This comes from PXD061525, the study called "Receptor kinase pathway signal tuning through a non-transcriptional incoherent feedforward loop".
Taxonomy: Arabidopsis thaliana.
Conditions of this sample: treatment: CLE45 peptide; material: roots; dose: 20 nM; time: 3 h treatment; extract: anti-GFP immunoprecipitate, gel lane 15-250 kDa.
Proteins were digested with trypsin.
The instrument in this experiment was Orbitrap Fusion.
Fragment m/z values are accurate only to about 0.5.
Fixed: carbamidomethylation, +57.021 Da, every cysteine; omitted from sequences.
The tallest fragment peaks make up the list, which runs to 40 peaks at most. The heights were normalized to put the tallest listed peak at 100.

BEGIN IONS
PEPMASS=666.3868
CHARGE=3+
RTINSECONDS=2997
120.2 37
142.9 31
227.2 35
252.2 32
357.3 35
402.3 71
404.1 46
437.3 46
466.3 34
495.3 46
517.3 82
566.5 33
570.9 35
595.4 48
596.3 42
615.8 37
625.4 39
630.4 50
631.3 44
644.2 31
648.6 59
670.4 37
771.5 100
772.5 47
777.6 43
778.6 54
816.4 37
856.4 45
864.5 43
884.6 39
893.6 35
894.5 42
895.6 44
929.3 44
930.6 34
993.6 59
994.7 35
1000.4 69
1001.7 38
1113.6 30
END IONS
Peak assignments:
357.3: y3 +PIK
670.4: y6 +GQK
771.5: y7 +T
884.6: y8 +I
778.6: y14 2+
816.4: b8
929.3: b9 +I
1000.4: b10 +A
1113.6: b11 +L
595.4: y5-H2O
772.5: y7 13C
Candidates, best first:
1) GLEAAMKDIALITGQKPIK [99%]
Modifications: none
Elemental formula: C89H157N23O26S
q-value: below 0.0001
Source protein: Large ribosomal subunit protein uL5c (RPL5, O04603)
Residues: 104-122
Neutral mass: 1996.139 Da